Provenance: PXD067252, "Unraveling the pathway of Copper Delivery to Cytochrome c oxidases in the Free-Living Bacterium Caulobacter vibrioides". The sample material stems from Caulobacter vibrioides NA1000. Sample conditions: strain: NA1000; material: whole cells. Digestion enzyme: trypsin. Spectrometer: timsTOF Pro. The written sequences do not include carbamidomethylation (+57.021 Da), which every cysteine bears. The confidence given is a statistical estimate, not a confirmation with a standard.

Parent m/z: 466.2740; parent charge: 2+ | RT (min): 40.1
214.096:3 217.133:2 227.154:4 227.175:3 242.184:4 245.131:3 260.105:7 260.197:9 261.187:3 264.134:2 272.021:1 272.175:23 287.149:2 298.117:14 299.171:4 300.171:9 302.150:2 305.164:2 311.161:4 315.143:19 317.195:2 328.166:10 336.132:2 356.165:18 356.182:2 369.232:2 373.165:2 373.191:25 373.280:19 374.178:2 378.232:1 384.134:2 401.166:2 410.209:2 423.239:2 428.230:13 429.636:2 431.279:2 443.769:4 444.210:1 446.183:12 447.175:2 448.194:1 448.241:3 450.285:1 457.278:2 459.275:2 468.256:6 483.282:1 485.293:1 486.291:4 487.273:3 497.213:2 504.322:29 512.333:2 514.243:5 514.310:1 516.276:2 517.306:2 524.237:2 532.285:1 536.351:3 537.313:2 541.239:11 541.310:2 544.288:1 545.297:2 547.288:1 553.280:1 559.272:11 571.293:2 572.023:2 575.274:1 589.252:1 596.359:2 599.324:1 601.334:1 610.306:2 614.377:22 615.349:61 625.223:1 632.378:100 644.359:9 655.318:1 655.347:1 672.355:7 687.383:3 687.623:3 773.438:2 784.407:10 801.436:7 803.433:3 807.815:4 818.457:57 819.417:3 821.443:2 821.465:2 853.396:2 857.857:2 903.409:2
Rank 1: LWQMLLK (0.99)
Molecular formula: C45H74N10O9S
Mass error: -2.8 ppm
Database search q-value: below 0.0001
Order taken from the database: L6-K7
Peak labels: 260.20 y2 | 373.28 y3 | 504.32 y4 | 632.38 y5 | 818.46 y6 | 300.17 b2 | 428.23 b3 | 559.27 b4 | 672.36 b5 | 615.35 y5-17 | 801.44 y6-17 | 272.18 a2 | 644.36 a5 | 227.18 internal LL | 245.13 internal ML | 260.11 internal QM | 287.15 internal WQ-28 | 315.14 internal WQ | 373.19 internal QML | 446.18 internal WQM